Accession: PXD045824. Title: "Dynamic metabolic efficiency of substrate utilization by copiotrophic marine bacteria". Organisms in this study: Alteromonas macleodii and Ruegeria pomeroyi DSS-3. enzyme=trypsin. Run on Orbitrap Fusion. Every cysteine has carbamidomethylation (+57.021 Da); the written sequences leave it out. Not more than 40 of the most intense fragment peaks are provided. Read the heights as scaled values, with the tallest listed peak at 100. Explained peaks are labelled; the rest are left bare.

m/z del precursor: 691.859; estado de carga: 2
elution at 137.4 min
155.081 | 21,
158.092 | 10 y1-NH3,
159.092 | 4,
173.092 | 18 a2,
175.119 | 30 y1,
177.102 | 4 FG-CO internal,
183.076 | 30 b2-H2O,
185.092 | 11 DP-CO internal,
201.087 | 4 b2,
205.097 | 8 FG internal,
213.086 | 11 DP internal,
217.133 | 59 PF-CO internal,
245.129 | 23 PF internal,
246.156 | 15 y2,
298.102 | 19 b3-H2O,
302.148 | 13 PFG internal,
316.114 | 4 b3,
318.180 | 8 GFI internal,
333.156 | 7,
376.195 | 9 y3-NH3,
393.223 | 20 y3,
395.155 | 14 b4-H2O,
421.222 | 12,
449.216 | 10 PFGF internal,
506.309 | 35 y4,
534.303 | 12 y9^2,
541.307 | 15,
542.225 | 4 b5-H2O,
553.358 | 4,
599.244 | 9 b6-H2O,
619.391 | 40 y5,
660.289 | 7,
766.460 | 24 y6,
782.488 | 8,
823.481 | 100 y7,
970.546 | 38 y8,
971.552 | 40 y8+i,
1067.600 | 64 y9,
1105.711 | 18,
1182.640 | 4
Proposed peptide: EADPFGFILFAR
Probability correct: 99%
Elemental formula: C67H95N15O17; Monoisotopic mass: 1381.7030 Da; Explained intensity: 87%; Bonds covered: 10 of 11; Protein: beta-N-acetylhexosaminidase (SPO2502, Q5LQI8); Position in protein: 25-36; Stretches of unproven order: E1-A2